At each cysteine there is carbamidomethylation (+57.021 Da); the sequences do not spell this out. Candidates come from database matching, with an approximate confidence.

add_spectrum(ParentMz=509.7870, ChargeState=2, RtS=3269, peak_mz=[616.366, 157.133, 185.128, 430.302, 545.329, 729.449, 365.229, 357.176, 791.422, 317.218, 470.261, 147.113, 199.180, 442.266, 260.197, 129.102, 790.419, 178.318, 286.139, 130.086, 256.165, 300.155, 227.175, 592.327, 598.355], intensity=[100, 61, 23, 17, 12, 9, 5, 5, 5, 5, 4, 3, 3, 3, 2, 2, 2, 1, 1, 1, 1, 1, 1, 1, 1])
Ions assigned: y1 (147.113) | y2 (260.197) | y1-H2O (129.102) | y1-NH3 (130.086)
Best hit: VTALQMDIK
Confidence in the match: very weak, 35%
Not ruled out: MIIDDIVAK at M+1 - very weak, 30%
More than one sequence is compatible with the scan.

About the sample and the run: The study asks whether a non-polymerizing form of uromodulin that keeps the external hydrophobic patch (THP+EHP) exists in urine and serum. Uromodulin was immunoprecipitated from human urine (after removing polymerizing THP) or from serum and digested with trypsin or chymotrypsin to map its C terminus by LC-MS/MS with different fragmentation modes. The sample: organism: Homo sapiens; method: Orbitrap Fusion Lumos, trypsin digest, EThcD. Digestion enzyme: trypsin. Fragmented using HCD.